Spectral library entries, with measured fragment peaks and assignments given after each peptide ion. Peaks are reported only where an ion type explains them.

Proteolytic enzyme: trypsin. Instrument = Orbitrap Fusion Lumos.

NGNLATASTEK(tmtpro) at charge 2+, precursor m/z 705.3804
172.071 31 b2
228.134 6 int. NL
258.119 18 a3
269.088 16 b3-NH3
286.114 73 b3
305.214 14 intact tag
371.203 6 a4
382.172 10 b4-NH3
399.197 32 b4
451.320 59 y1
453.210 15 b5-NH3
470.234 10 b5
553.273 13 b6-H2O
554.255 8 b6-NH3
562.353 7 y2-H2O
580.362 45 y2
681.410 47 y3
750.434 8 y4-H2O
768.441 100 y4
839.479 72 y5
922.515 10 y6-H2O
940.526 80 y6
993.558 14 y7-H2O
1011.562 52 y7
1124.653 8 y8
Assignment confidence: secure, 99%

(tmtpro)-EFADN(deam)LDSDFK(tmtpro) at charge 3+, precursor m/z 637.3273
120.081 16 immonium F
201.122 7 int. N(deam)L-CO
229.118 9 int. N(deam)L
302.097 6 int. ADN(deam)
305.214 15 intact tag
434.255 22 b1
451.319 93 y1
581.326 35 b2
598.387 41 y2
652.360 30 b3
713.413 20 y3
749.383 5 b4-H2O
767.390 26 b4
800.444 14 y4
882.414 100 b5
915.476 10 y5
1110.527 9 b7
1312.588 6 b9
Assignment confidence: secure, 99%

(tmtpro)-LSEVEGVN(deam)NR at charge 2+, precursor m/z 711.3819
217.081 4 int. SE
272.136 11 y2-NH3
289.162 100 y2
305.214 6 intact tag
386.178 3 y7-NH3++
390.303 3 a1
404.189 11 y3
418.300 8 b1
560.278 6 y5
634.374 9 b3
702.375 3 parent-H2O++
702.868 2 parent-NH3++
733.441 7 b4
788.386 3 y7
862.481 7 b5
919.510 7 b6
990.579 2 a7
1004.459 4 y9
1018.577 7 b7
1133.602 26 b8
Assignment confidence: secure, 99%

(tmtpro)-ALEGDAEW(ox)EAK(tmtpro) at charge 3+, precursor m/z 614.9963
201.086 7 int. AE
304.129 11 int. EW(ox)-CO
305.215 12 intact tag
314.114 19 int. EW(ox)-H2O
332.124 21 int. EW(ox)
348.257 5 a1
376.252 35 b1
418.235 24 y4-H2O++
427.242 6 y4++
451.320 81 y1
489.336 42 b2
522.357 100 y2
590.385 4 a3
618.379 26 b3
633.389 15 y3-H2O
651.400 51 y3
675.400 12 b4
772.415 4 b5-H2O
790.427 90 b5
833.472 7 a6
835.466 6 y4-H2O
853.472 12 y4
861.463 49 b6
962.509 13 a7
972.500 4 b7-H2O
990.506 99 b7
Assignment confidence: probable, 90%

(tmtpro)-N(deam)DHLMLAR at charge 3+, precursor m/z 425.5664
110.071 57 immonium H
175.119 21 y1
217.136 10 int. LM-CO
223.155 3 int. HL-CO
229.129 13 y2-NH3
245.132 9 int. LM
246.156 7 y2
251.150 3 int. HL
253.093 6 int. DH
305.214 6 intact tag
327.662 7 b3-H2O++
336.667 37 b3++
342.212 9 y3-NH3
359.239 22 y3
370.715 6 y6++
393.208 9 b4++
420.239 14 b1
428.228 6 y7++
458.730 4 b5++
473.253 6 y4-NH3
490.279 82 y4
535.267 100 b2
542.276 2 b7-NH3++
586.336 3 y5-NH3
603.363 54 y5
644.335 5 a3
654.316 6 b3-H2O
672.325 22 b3
740.418 10 y6
855.452 5 y7
Assignment confidence: secure, 99%

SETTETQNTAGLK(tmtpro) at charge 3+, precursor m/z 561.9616
189.087 22 a2
203.102 4 int. TT
216.098 4 int. NT
217.082 24 b2
230.113 6 int. TQ
282.706 4 y2++
300.119 4 b3-H2O
305.215 5 intact tag
318.130 7 b3
326.146 3 int. TQN-H2O
344.156 6 int. TQN
401.167 6 b4-H2O
451.320 100 y1
530.210 5 b5-H2O
564.404 16 y2
621.424 66 y3
631.257 5 b6-H2O
692.461 24 y4
759.318 6 b7-H2O
793.508 3 y5
890.525 2 y6-NH3
891.374 2 b8
907.553 3 y6
974.405 3 b9-H2O
Assignment confidence: secure, 99%